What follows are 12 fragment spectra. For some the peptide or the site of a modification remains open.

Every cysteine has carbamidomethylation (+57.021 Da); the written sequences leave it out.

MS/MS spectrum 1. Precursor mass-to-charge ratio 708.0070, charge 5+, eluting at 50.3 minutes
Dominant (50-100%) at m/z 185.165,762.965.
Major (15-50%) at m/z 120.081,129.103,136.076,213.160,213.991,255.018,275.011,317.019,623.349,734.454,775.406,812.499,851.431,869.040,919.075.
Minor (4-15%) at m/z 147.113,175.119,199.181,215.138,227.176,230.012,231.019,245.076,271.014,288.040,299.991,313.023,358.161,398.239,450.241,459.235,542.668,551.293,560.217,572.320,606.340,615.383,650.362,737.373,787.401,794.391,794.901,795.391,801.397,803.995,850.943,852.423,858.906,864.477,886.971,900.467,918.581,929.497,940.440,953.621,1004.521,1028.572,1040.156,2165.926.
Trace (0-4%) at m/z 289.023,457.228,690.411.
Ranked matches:
1. VLEDSDLKKSDIDEIVLVGGSTRIPKIQQLVK: fairly high
Measured neutral mass: 3534.999 Da
Assignments: 147.113 [y1]; 615.383 [y5]; 953.621 [y8]; 734.454 [y13++]; 762.965 [y14++]; 812.499 [y15++]; 869.040 [y16++]; 918.581 [y17++]; 213.160 [b2]; 457.228 [b4]; 900.467 [b8]; 1028.572 [b9]; 794.391 [b14++]; 129.103 [y1-H2O]; 803.995 [y15-NH3++]; 185.165 [a2]; 245.076 [ED internal]; 358.161 [LED internal]; 919.075 [y17++ M+1]

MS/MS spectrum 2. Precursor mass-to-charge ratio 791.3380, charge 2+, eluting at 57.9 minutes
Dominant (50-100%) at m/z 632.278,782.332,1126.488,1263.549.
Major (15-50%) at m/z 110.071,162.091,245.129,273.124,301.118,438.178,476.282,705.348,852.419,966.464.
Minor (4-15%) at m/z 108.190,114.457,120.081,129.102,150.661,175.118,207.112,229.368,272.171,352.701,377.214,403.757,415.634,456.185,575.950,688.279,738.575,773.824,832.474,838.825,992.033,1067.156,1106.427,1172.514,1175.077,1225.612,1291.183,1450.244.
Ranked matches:
1. (ac)-FEHCNFNDVTTR: high
Measured neutral mass: 1580.661 Da
Assignments: 175.118 [y1]; 377.214 [y3]; 476.282 [y4]; 705.348 [y6]; 852.419 [y7]; 966.464 [y8]; 1126.488 [y9]; 1263.549 [y10]; 632.278 [y10++]; 456.185 [b3]; 688.279 [y11-NH3++]; 301.118 [b2-H2O]; 438.178 [b3-H2O]; 162.091 [a1]; 782.332 [prec-H2O++]; 110.071 [immonium H]; 120.081 [immonium F]

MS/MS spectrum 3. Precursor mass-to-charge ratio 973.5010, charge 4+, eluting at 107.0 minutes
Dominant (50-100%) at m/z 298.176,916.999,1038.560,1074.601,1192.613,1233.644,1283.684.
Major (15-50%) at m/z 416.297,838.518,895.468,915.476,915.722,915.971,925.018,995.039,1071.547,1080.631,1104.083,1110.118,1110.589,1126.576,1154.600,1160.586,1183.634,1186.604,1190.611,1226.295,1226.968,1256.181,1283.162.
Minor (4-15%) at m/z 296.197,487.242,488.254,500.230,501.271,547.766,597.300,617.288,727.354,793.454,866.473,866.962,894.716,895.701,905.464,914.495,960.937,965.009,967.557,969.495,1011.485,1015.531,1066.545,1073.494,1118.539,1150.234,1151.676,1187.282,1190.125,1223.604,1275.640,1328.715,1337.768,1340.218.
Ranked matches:
1. LTTPTYGDLNHLVSATMSGVTTSLRFP(ox)GQLNADLRK: medium
2. LTTPTYGDLNHLVSATM(ox)SGVTTSLRFPGQLNADLRK: very low
Localization is not certain.
Measured neutral mass: 3889.975 Da
Assignments (best match): 416.297 [y3]; 866.473 [y15++]; 916.999 [y16++]; 995.039 [y18++]; 1038.560 [y19++]; 1104.083 [y20++]; 1154.600 [y21++]; 1190.125 [y22++]; 1233.644 [y23++]; 1283.162 [y24++]; 1126.576 [y31+++]; 1192.613 [y33+++]; 894.716 [y33++++]; 1226.295 [y34+++]; 1110.589 [y10-NH3]; 298.176 [b3-H2O]; 597.300 [P(ox)GQLNA internal]

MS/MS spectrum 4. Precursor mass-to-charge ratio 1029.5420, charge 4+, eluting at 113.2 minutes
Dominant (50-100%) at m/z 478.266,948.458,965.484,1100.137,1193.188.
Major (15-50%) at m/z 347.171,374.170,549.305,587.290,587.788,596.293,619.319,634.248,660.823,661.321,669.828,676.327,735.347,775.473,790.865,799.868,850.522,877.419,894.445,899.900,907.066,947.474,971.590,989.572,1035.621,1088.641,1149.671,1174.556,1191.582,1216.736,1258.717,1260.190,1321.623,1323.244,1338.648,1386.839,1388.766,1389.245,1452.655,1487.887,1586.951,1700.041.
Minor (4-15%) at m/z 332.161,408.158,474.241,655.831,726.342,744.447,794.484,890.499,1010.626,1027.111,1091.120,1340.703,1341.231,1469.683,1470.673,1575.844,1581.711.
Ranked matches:
1. QFAPIHAEAPEFMEMSVEQEILVTGIKVVDLLAPYAK as its M+1 isotope: fairly high
Measured neutral mass: 4114.139 Da (M+1 peak)
Assignments: 478.266 [y4]; 549.305 [y5]; 775.473 [y7]; 890.499 [y8]; 989.572 [y9]; 1088.641 [y10]; 1216.736 [y11]; 1386.839 [y13]; 1487.887 [y14]; 744.447 [y14++]; 1586.951 [y15]; 1700.041 [y16]; 850.522 [y16++]; 907.066 [y17++]; 971.590 [y18++]; 1035.621 [y19++]; 1100.137 [y20++]; 1149.671 [y21++]; 1193.188 [y22++]; 1258.717 [y23++]; 1323.244 [y24++]; 1388.766 [y25++]; 347.171 [b3]; 894.445 [b8]; 965.484 [b9]; 1191.582 [b11]; 596.293 [b11++]; 1338.648 [b12]; 669.828 [b12++]; 1469.683 [b13]; 735.347 [b13++]; 799.868 [b14++]; 1027.111 [y19-NH3++]; 1091.120 [y20-H2O++]; 877.419 [b8-NH3]; 947.474 [b9-H2O]; 948.458 [b9-NH3]; 474.241 [b9-H2O++]; 1174.556 [b11-NH3]; 587.290 [b11-H2O++]; 587.788 [b11-NH3++]; 1321.623 [b12-NH3]; 660.823 [b12-H2O++]; 661.321 [b12-NH3++]; 1452.655 [b13-NH3]; 726.342 [b13-H2O++]; 1581.711 [b14-NH3]; 790.865 [b14-H2O++]; 899.900 [b16-H2O++]; 332.161 [APY internal]; 374.170 [PEF internal]; 408.158 [EFM internal]; 619.319 [PIHAEA internal]

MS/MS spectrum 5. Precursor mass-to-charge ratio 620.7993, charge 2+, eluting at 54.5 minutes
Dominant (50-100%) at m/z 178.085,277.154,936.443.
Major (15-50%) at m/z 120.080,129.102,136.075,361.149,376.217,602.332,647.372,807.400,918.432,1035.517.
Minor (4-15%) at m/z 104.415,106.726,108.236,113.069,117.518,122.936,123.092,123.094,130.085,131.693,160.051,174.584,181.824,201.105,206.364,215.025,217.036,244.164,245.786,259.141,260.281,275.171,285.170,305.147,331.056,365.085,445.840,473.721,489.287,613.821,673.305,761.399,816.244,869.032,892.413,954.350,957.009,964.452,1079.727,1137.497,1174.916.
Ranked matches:
1. (ac)-YVECSALTQK: high
Measured neutral mass: 1239.584 Da
Assignments: 275.171 [y2]; 376.217 [y3]; 647.372 [y6]; 807.400 [y7]; 936.443 [y8]; 1035.517 [y9]; 305.147 [b2]; 129.102 [y1-H2O]; 130.085 [y1-NH3]; 918.432 [y8-H2O]; 178.085 [a1]; 277.154 [a2]; 136.075 [immonium Y]

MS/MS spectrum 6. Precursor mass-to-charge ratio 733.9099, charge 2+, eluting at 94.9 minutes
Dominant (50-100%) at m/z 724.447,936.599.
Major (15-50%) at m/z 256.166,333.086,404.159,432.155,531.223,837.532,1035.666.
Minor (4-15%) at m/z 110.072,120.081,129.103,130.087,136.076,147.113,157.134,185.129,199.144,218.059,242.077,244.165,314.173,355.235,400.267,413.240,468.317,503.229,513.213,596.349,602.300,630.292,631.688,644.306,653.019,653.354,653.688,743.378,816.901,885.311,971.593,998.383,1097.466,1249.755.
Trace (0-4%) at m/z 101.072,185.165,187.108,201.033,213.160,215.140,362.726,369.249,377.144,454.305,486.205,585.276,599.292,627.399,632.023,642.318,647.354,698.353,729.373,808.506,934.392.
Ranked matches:
1. GCDVVVIPAGVPRK: high
Measured neutral mass: 1465.805 Da
Assignments: 147.113 [y1]; 400.267 [y3]; 627.399 [y6]; 724.447 [y7]; 362.726 [y7++]; 837.532 [y8]; 936.599 [y9]; 1035.666 [y10]; 1249.755 [y12]; 218.059 [b2]; 333.086 [b3]; 432.155 [b4]; 531.223 [b5]; 630.292 [b6]; 743.378 [b7]; 129.103 [y1-H2O]; 130.087 [y1-NH3]; 513.213 [b5-H2O]; 404.159 [a4]; 503.229 [a5]; 602.300 [a6]; 185.165 [VI-CO internal]; 199.144 [VV internal]; 213.160 [VI internal]; 314.173 [DVV internal]; 413.240 [DVVV internal]

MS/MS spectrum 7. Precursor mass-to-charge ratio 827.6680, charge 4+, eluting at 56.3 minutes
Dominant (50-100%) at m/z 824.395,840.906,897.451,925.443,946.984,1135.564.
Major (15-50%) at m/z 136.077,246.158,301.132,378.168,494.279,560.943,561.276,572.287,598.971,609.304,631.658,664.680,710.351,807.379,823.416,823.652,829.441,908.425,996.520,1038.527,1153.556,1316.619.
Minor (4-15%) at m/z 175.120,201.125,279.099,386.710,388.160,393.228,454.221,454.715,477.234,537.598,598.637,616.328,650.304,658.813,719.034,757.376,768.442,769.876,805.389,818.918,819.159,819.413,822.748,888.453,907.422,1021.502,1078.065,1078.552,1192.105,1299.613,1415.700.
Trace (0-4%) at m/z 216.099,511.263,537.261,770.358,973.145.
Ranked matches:
1. YHSLAPMYYRGAQAAIVVYDITNTDTFAR: high
Measured neutral mass: 3306.643 Da
Assignments: 175.120 [y1]; 246.158 [y2]; 393.228 [y3]; 494.279 [y4]; 609.304 [y5]; 710.351 [y6]; 824.395 [y7]; 925.443 [y8]; 1038.527 [y9]; 1153.556 [y10]; 1316.619 [y11]; 658.813 [y11++]; 1415.700 [y12]; 301.132 [b2]; 388.160 [b3]; 572.287 [b5]; 769.876 [b13++]; 805.389 [b14++]; 537.261 [b14+++]; 840.906 [b15++]; 560.943 [b15+++]; 897.451 [b16++]; 598.637 [b16+++]; 946.984 [b17++]; 631.658 [b17+++]; 996.520 [b18++]; 664.680 [b18+++]; 719.034 [b19+++]; 1135.564 [b20++]; 757.376 [b20+++]; 1192.105 [b21++]; 1021.502 [b27+++]; 908.425 [y8-NH3]; 454.221 [y8-H2O++]; 454.715 [y8-NH3++]; 650.304 [y11-NH3++]; 823.416 [prec-NH3++++]; 201.125 [SL internal]; 216.099 [TN internal]; 279.099 [YD internal]; 378.168 [VYD internal]; 477.234 [VVYD internal]; 136.077 [immonium Y]; 537.598 [b14+++ M+1]; 561.276 [b15+++ M+1]; 598.971 [b16+++ M+1]

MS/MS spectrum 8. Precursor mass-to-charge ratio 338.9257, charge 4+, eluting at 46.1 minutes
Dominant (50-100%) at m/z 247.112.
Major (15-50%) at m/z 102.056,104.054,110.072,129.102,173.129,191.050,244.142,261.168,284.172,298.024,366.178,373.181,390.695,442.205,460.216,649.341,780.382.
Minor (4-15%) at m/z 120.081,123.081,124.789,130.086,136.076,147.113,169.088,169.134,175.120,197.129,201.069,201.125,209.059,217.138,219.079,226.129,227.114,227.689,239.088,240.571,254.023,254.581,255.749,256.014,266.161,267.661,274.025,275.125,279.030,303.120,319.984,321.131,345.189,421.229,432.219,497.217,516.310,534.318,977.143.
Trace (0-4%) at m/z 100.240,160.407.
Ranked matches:
1. RSESLMDIHHK: high
Measured neutral mass: 1351.674 Da
Assignments: 147.113 [y1]; 284.172 [y2]; 421.229 [y3]; 534.318 [y4]; 267.661 [y4++]; 649.341 [y5]; 780.382 [y6]; 390.695 [y6++]; 244.142 [b2]; 373.181 [b3]; 460.216 [b4]; 129.102 [y1-H2O]; 130.086 [y1-NH3]; 266.161 [y2-H2O]; 226.129 [b2-H2O]; 227.114 [b2-NH3]; 442.205 [b4-H2O]; 345.189 [a3]; 432.219 [a4]; 173.129 [SL-CO internal]; 201.125 [SL internal]; 275.125 [HH internal]; 366.178 [DIH internal]; 497.217 [MDIH internal]; 102.056 [immonium E]; 104.054 [immonium M]; 110.072 [immonium H]

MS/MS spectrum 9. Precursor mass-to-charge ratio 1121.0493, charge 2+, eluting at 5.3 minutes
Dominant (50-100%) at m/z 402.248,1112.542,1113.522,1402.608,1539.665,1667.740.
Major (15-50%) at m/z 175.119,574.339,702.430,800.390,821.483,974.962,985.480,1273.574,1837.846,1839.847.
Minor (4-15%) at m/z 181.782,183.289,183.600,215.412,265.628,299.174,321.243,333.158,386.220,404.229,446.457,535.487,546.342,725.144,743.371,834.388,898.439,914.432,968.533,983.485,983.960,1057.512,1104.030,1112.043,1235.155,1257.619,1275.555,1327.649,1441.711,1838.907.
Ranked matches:
1. KFQGIKHECQANGPEDLNR: high
Measured neutral mass: 2240.084 Da
Assignments: 175.119 [y1]; 402.248 [y3]; 743.371 [y6]; 800.390 [y7]; 914.432 [y8]; 985.480 [y9]; 1113.522 [y10]; 1273.574 [y11]; 1402.608 [y12]; 1539.665 [y13]; 1667.740 [y14]; 834.388 [y14++]; 1837.846 [y16]; 404.229 [b3]; 574.339 [b5]; 702.430 [b6]; 968.533 [b8]; 1327.649 [b11]; 1441.711 [b12]; 1839.847 [b16]; 974.962 [y17-NH3++]; 386.220 [b3-H2O]; 821.483 [b7-H2O]; 546.342 [a5]; 1112.043 [prec-H2O++]; 1112.542 [prec-NH3++]; 299.174 [QGI internal]; 333.158 [FQG internal]

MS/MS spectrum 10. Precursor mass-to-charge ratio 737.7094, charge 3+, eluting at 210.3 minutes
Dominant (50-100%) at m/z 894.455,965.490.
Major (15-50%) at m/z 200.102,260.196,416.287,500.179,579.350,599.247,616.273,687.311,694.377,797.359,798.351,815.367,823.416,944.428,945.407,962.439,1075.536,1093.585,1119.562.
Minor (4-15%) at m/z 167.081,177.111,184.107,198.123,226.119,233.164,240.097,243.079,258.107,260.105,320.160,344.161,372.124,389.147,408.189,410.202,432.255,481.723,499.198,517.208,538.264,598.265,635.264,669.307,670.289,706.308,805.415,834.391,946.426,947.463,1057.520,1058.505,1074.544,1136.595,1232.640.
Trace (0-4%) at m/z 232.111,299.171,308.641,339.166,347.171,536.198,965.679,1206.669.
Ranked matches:
1. QMEQVAQFLK(carb)AAEDYGVIK: high
Measured neutral mass: 2210.106 Da
Assignments: 260.196 [y2]; 416.287 [y4]; 579.350 [y5]; 694.377 [y6]; 823.416 [y7]; 894.455 [y8]; 965.490 [y9]; 1136.595 [y10]; 260.105 [b2]; 389.147 [b3]; 517.208 [b4]; 616.273 [b5]; 687.311 [b6]; 815.367 [b7]; 962.439 [b8]; 805.415 [y7-H2O]; 1119.562 [y10-NH3]; 1232.640 [y11-NH3]; 243.079 [b2-NH3]; 372.124 [b3-NH3]; 499.198 [b4-H2O]; 500.179 [b4-NH3]; 598.265 [b5-H2O]; 599.247 [b5-NH3]; 669.307 [b6-H2O]; 670.289 [b6-NH3]; 797.359 [b7-H2O]; 798.351 [b7-NH3]; 944.428 [b8-H2O]; 945.407 [b8-NH3]; 1057.520 [b9-H2O]; 1058.505 [b9-NH3]; 232.111 [a2]; 200.102 [AQ internal]; 240.097 [EQ-H2O internal]; 258.107 [EQ internal]; 299.171 [QVA internal]; 320.160 [YGV internal]; 347.171 [AQF internal]

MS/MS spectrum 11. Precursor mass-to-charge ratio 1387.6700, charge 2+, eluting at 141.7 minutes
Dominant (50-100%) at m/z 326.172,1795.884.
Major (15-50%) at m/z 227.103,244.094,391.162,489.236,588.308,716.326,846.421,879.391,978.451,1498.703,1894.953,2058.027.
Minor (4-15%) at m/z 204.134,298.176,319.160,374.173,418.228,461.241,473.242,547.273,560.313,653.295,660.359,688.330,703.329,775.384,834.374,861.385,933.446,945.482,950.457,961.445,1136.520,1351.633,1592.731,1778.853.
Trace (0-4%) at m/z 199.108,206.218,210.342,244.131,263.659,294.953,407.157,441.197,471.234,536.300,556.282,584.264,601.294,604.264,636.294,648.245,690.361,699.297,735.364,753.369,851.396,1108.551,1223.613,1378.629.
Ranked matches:
1. DQFPEVYVPTVFENYVADIEVDGK as its M+1 isotope: fairly high
Measured neutral mass: 2773.325 Da (M+1 peak)
Assignments: 204.134 [y2]; 319.160 [y3]; 418.228 [y4]; 547.273 [y5]; 660.359 [y6]; 775.384 [y7]; 846.421 [y8]; 945.482 [y9]; 1108.551 [y10]; 1351.633 [y12]; 1498.703 [y13]; 1795.884 [y16]; 1894.953 [y17]; 2058.027 [y18]; 244.094 [b2]; 391.162 [b3]; 716.326 [b6]; 879.391 [b7]; 978.451 [b8]; 1778.853 [y16-NH3]; 699.297 [b6-NH3]; 861.385 [b7-H2O]; 961.445 [b8-NH3]; 688.330 [a6]; 851.396 [a7]; 950.457 [a8]; 1378.629 [prec-NH3++]; 199.108 [PT internal]; 227.103 [PE internal]; 298.176 [VPT internal]; 326.172 [PEV internal]; 374.173 [FPE internal]; 407.157 [ENY internal]; 461.241 [YVPT internal]; 473.242 [FPEV internal]; 489.236 [PEVY internal]

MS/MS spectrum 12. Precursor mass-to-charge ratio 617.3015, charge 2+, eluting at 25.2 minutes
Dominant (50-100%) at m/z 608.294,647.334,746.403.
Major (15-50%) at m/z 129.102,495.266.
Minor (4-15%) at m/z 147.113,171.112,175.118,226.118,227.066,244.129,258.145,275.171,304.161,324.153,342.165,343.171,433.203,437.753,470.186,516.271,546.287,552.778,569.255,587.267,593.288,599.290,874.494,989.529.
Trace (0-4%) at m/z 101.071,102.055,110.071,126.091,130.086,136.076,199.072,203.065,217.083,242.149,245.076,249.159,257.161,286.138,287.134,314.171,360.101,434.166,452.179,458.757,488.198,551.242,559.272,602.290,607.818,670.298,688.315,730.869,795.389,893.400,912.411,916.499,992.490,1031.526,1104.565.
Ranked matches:
1. (ac)-SDDKVTLEER: high
Measured neutral mass: 1232.588 Da
Assignments: 175.118 [y1]; 304.161 [y2]; 433.203 [y3]; 546.287 [y4]; 647.334 [y5]; 746.403 [y6]; 874.494 [y7]; 437.753 [y7++]; 989.529 [y8]; 495.266 [y8++]; 552.778 [y9++]; 245.076 [b2]; 360.101 [b3]; 488.198 [b4]; 587.267 [b5]; 688.315 [b6]; 287.134 [y2-NH3]; 227.066 [b2-H2O]; 470.186 [b4-H2O]; 569.255 [b5-H2O]; 670.298 [b6-H2O]; 102.055 [a1]; 217.083 [a2]; 559.272 [a5]; 608.294 [prec-H2O++]; 244.129 [DK internal]

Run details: Species: Homo sapiens. Digestion was done with trypsin. Fragmented by HCD.